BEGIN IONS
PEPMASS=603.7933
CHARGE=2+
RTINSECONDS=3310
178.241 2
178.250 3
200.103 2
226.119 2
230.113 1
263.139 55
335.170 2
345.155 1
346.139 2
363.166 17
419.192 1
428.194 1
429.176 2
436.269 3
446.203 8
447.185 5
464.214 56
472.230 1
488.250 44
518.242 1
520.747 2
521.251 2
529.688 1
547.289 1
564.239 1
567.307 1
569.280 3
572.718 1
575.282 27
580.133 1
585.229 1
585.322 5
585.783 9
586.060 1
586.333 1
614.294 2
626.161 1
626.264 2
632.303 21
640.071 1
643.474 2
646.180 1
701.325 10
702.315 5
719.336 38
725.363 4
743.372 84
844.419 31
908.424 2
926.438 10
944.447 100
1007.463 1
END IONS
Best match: QAYTPASPQPF
Reliability: high
Modifications: none
Theoretical neutral mass: 1205.5717 Da
Precursor mass error: +0.3 ppm
Bond coverage: 6 of 10
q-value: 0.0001
From protein: Protein YIPF5 (YIPF5, Q969M3)
Residues: 71-81
Taxon: Homo sapiens
Precursor neutral mass: 1205.572 Da
Residues whose order the peaks leave open: Q1-A2, P5-A6, P8-Q9, P10-F11
Interpreted peaks:
200.103  b2
226.119  internal PQ
263.139  y2
335.170  a3
345.155  b3-H2O
346.139  b3-NH3
363.166  b3
446.203  b4-H2O
447.185  b4-NH3
464.214  b4
488.250  y4
575.282  y5
614.294  b6-H2O
632.303  b6
701.325  b7-H2O
702.315  b7-NH3
719.336  b7
725.363  y7-H2O
743.372  y7
844.419  y8
926.438  b9-H2O
944.447  b9

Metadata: Sample from Homo sapiens. The sample: material: CD34-enriched hematopoietic progenitor cells from mobilized blood; clinical group: benign (no hematological malignancy); extract: HLA class I peptides (W6/32 immunoaffinity); method: nano-LC-MS/MS, Orbitrap Fusion Lumos, CID, positive. The experiment did not involve protease digestion of the sample. For these spectra the fragmentation method was CID.